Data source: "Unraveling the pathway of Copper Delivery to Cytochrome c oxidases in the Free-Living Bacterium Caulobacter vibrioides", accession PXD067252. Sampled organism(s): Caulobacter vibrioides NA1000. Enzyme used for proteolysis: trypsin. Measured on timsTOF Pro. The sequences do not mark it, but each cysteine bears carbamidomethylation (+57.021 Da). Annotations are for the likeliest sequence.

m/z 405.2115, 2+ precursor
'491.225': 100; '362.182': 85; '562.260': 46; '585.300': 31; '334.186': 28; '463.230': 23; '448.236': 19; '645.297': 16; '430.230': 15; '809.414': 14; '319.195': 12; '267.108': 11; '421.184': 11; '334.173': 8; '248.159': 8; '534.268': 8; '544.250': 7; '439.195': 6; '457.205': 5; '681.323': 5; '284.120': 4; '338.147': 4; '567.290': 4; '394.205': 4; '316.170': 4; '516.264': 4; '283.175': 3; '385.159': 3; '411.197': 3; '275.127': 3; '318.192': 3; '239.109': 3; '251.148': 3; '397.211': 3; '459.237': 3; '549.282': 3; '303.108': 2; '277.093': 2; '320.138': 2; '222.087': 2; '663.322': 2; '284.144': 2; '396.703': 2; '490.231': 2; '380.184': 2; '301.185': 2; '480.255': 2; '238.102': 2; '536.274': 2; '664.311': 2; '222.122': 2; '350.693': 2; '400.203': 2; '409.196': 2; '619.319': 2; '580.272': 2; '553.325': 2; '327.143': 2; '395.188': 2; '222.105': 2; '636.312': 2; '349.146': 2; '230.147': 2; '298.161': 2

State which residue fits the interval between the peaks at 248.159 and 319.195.
The gap equals 71.036 and corresponds to alanine (A), which has a residue mass of 71.037.

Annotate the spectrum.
{"230.147": "y2-H2O", "248.159": "y2", "251.148": "int LH", "267.108": "int HE", "284.144": "y5-H2O++", "301.185": "y3-H2O", "319.195": "y3", "334.186": "a3", "338.147": "int HEA", "362.182": "b3", "396.703": "parent-NH3++", "430.230": "y4-H2O", "439.195": "int HEAT", "448.236": "y4", "463.230": "a4", "491.225": "b4", "534.268": "a5", "544.250": "b5-H2O", "562.260": "b5", "567.290": "y5-H2O", "585.300": "y5", "645.297": "b6-H2O", "663.322": "b6", "809.414": "parent"}

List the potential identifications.
(pyro)-QLHEATK [very high, 99%]

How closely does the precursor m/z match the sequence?
We calculate m/z 405.2112, so the error is +0.7 ppm.

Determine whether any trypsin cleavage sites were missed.
No missed sites.

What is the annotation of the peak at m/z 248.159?
The annotation at m/z 248.159 is y2, which stands for the last 2 residues (TK), charge 1+.

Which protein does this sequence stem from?
Conserved cell surface protein (CCNA_00282, A0A0H3C471), residues 104 to 110.